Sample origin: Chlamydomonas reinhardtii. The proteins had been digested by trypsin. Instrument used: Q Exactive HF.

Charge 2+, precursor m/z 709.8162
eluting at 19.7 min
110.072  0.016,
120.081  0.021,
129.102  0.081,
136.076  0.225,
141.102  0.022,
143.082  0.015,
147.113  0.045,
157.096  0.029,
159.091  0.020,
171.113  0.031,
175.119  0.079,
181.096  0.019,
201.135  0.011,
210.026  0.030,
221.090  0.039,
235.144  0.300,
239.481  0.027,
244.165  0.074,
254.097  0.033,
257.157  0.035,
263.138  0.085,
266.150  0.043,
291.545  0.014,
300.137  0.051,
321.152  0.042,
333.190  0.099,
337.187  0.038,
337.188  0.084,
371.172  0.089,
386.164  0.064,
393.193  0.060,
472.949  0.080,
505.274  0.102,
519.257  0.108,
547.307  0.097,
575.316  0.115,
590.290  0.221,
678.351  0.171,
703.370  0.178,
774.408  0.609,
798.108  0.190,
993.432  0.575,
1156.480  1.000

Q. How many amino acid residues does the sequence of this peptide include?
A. It has 13 residues.

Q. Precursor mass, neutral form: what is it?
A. 1417.618 Da, which is the difference m/z − 1.00728 multiplied by 2.

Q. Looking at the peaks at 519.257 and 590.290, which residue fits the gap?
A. A difference of 71.033 is observed; it matches alanine (A), residue mass 71.037.

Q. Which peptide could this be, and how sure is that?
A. YVYGSGSDAGEWK [high]

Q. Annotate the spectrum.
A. 129.102 -> y1-18, 136.076 -> imm(Y), 147.113 -> y1, 159.091 -> imm(W), 221.090 -> YG internal, 235.144 -> a2, 263.138 -> b2, 333.190 -> y2, 519.257 -> y4, 590.290 -> y5, 993.432 -> y10, 1156.480 -> y11

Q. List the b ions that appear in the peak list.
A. b2.